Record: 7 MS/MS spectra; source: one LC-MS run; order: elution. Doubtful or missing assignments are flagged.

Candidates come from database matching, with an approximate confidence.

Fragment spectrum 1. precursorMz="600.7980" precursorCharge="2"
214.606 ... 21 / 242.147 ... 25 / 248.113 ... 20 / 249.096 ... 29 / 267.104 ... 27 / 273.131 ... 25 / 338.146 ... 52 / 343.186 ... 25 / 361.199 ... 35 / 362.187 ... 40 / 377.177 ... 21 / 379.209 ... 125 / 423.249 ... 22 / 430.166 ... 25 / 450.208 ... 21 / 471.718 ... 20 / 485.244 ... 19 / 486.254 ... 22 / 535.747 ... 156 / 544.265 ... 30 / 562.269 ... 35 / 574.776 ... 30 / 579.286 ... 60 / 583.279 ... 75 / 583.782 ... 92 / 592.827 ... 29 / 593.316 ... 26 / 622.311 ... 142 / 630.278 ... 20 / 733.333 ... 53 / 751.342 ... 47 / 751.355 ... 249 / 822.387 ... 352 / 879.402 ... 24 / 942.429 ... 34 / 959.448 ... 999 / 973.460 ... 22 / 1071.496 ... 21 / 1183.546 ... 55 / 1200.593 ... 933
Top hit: LQHAEHYFR (almost certain)
Mods: none; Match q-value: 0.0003; Source protein: DUF4167 domain-containing protein (CCNA_00920, A0A0H3C6N5); Termini: one end was not made by the enzyme
Peaks accounted for:
y3: 485.244
y4: 622.311
y5: 751.355
y6: 822.387
y7: 959.448
y8(2+): 544.265
b2: 242.147
b3: 379.209
b5: 579.286
b7: 879.402
y5-18: 733.333
y7-17: 942.429
y7-17(2+): 471.718
y8-17(2+): 535.747
b3-18: 361.199
b3-17: 362.187
b5-17: 562.269
parent: 1200.593
int(HAE): 338.146

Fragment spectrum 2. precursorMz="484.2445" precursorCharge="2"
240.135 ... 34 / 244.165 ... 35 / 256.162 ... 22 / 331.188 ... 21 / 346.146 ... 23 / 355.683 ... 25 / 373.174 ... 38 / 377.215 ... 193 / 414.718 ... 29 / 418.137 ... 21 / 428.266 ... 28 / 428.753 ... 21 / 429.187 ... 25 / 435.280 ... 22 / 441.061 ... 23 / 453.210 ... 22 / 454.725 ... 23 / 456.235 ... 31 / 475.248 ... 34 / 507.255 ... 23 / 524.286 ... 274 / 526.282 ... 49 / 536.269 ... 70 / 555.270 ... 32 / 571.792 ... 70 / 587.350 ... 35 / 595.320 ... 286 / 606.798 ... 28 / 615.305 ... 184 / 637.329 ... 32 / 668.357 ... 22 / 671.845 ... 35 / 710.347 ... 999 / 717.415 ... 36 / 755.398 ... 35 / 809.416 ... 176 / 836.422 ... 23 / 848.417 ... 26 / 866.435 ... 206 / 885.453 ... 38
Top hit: TGVDAFTTR (almost certain)
Mods: none; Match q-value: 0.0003; Source protein: LPS-assembly protein LptD (lptD, A0A0H3CA88); Termini: one end was not made by the enzyme
Peaks accounted for:
y3: 377.215
y4: 524.286
y5: 595.320
y6: 710.347
y7: 809.416
y8: 866.435
b4: 373.174
y4-17: 507.255
b3-18: 240.135

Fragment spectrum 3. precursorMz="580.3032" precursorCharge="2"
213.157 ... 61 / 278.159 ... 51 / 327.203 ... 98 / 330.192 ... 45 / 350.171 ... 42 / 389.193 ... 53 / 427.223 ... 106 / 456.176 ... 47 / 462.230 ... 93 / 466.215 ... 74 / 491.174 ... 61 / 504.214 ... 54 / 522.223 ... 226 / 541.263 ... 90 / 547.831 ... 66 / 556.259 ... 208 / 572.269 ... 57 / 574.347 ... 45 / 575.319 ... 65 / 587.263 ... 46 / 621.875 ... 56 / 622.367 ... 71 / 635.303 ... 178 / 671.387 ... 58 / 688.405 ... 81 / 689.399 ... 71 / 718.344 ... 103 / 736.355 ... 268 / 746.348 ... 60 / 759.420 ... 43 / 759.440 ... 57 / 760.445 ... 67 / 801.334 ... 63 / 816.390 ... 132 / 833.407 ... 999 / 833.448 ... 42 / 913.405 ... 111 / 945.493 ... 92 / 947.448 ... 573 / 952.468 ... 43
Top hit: VLNPTLDEMK (almost certain)
Mods: none; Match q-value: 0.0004; Source protein: Polyribonucleotide nucleotidyltransferase (pnp, B8GWZ0); Termini: one end was not made by the enzyme
Peaks accounted for:
y4: 522.223
y5: 635.303
y6: 736.355
y7: 833.407
y8: 947.448
b2: 213.157
b3: 327.203
y4-18: 504.214
y6-18: 718.344
y7-17: 816.390
int(PTLDE): 556.259

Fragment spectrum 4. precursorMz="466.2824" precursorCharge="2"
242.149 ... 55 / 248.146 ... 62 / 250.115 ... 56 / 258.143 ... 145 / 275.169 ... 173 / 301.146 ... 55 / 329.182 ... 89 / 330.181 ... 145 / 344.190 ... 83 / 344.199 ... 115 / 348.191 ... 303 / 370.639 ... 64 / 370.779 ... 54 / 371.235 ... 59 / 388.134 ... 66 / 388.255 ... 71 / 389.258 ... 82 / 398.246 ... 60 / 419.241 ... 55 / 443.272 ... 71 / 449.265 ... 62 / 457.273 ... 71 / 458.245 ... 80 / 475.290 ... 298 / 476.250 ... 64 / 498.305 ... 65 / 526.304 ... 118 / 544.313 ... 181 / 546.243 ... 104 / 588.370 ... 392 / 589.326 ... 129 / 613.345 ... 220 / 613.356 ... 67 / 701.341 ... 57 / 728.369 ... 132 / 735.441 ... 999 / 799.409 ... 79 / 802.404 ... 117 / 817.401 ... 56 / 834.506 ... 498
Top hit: PVFISIQK (almost certain)
Mods: none; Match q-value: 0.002; Source protein: ExbD-family protein (CCNA_00324, A0A0H3C4A4); Termini: one end was not made by the enzyme
Peaks accounted for:
y2: 275.169
y3: 388.255
y4: 475.290
y5: 588.370
y6: 735.441
y7: 834.506
b3: 344.199
b4: 457.273
b5: 544.313
y2-17: 258.143
y3-17: 371.235
b5-18: 526.304
int(IQ): 242.149
int(SIQ): 329.182
int(FIS-18): 330.181
int(FIS): 348.191

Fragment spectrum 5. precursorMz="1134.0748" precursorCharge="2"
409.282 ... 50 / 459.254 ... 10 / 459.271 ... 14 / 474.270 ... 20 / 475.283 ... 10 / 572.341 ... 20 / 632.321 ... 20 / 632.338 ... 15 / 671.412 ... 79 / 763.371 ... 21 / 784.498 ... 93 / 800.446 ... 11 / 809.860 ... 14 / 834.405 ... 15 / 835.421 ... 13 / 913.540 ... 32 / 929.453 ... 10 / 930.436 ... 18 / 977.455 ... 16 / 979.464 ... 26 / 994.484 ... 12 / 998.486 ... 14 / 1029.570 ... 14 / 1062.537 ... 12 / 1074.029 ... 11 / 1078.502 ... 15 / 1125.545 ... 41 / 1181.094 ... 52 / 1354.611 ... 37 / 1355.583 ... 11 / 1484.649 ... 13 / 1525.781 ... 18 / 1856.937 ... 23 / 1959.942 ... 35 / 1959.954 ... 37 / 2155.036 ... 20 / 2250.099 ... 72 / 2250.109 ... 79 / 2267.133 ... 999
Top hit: LPVVYVIENN[Deamidated]QYAMGTAVER (about even); alternatively LPVVYVIEN[Deamidated]NQYAMGTAVER (less likely)
Too few site-determining ions to place the modification firmly.
Source protein: Pyruvate dehydrogenase E1 component subunit alpha (pdhA, A0A0H3C8U6)
Peaks accounted for (best match):
y4: 474.270
y6: 632.338
y7: 763.371
y8: 834.405
y10: 1125.545
y12: 1354.611
y17(2+): 979.464
b4: 409.282
b5: 572.341
b6: 671.412
b7: 784.498
b8: 913.540
parent: 2267.133

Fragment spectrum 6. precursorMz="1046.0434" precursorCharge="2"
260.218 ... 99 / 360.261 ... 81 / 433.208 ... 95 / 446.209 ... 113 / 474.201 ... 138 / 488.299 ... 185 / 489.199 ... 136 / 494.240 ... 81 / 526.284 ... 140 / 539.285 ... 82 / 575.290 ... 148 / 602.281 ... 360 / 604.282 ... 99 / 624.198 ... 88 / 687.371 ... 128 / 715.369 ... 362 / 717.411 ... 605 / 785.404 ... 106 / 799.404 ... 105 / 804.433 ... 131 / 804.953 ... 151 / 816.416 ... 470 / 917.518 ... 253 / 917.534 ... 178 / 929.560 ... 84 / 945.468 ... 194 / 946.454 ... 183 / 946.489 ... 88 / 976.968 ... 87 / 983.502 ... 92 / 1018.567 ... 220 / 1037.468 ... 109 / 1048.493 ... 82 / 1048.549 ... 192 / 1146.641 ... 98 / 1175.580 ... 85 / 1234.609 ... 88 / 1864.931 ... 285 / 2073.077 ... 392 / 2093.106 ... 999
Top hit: unidentified

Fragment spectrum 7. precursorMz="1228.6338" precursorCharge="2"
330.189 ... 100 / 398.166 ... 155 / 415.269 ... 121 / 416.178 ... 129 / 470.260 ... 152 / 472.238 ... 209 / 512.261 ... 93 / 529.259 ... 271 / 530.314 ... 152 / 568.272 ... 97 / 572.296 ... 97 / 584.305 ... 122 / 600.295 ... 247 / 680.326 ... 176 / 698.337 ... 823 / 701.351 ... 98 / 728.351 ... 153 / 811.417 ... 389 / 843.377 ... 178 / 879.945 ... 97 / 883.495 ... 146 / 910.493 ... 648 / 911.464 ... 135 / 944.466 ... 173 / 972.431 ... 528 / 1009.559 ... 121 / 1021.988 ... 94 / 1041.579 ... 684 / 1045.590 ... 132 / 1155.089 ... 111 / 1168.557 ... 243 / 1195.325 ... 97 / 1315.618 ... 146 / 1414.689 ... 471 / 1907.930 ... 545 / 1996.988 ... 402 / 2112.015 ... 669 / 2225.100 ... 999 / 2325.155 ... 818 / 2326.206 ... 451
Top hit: AGSEAIAQDEPVFVPLETAADLVL with an M+1 precursor (almost certain)
Mods: none; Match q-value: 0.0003; Source protein: Endonuclease (CCNA_00579, A0A0H3C426)
Peaks accounted for:
y5: 530.314
y10: 1041.579
b5: 416.178
b6: 529.259
b7: 600.295
b8: 728.351
b9: 843.377
b10: 972.431
b12: 1168.557
b13: 1315.618
b14: 1414.689
b20: 1996.988
b21: 2112.015
b22: 2225.100
b5-18: 398.166
b19-18: 1907.930

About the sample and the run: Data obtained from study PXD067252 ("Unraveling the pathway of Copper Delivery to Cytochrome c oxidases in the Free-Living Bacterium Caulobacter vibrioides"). The material is from Caulobacter vibrioides NA1000. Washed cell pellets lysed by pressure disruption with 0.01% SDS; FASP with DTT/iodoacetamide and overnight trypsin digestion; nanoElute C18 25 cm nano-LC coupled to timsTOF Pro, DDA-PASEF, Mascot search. Experimental condition: strain: NA1000; material: whole cells. The digestion used trypsin. Spectra from timsTOF Pro.